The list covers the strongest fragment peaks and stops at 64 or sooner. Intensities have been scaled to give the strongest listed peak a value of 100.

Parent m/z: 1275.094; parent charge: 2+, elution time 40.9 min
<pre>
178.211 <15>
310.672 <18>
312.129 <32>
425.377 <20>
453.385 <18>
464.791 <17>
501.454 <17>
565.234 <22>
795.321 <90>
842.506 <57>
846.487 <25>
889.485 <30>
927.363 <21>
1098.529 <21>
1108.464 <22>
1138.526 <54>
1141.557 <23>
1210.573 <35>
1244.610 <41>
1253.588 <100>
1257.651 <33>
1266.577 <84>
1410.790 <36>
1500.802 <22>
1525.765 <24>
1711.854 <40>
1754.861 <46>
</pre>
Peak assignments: 889.49 -> y8+, 1257.65 -> y12+, 1754.86 -> y17+, 312.13 -> b3+, 795.32 -> b8+, 1525.77 -> y15-NH3+, 565.23 -> b6-H2O+, 1266.58 -> p-NH3++
Hits:
- SHSPSSPDPDTPSPVGDSR(cit)ALQASR (55%)
Neutral mass: 2548.173 Da

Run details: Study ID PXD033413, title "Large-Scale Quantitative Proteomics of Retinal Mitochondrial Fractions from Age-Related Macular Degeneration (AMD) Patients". Sample from Homo sapiens. The proteins had been digested by trypsin. The instrument used was Orbitrap Fusion Lumos.